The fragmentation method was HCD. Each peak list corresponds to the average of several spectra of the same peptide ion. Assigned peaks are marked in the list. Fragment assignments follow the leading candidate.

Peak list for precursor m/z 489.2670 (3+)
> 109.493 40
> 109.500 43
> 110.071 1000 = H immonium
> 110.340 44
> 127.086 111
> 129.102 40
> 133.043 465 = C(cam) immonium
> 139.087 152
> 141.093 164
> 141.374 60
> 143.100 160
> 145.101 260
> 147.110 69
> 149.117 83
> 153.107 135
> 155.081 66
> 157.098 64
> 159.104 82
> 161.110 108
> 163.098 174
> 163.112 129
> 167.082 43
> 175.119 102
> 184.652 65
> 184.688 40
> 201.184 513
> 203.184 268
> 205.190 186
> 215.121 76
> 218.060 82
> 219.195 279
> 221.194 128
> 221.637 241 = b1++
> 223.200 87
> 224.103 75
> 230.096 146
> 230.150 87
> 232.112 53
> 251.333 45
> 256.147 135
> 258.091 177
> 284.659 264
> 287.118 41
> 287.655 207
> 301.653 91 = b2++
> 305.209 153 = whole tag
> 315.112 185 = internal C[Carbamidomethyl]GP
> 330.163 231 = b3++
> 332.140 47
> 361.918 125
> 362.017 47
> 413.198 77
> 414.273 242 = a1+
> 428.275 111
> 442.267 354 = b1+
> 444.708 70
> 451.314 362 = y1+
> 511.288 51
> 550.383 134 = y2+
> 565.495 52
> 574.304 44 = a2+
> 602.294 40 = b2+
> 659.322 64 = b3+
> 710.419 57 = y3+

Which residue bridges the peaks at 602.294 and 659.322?
The two peaks differ by 57.028; this matches glycine (G), residue mass 57.021.

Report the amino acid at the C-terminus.
Lysine, written K.

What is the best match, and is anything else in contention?
[iTRAQ8plex]-HC[Carbamidomethyl]GPC[Carbamidomethyl]VK[iTRAQ8plex], very high, 99%

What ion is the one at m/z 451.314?
At m/z 451.314: y1+, corresponding to the last residue (K), charge 1+.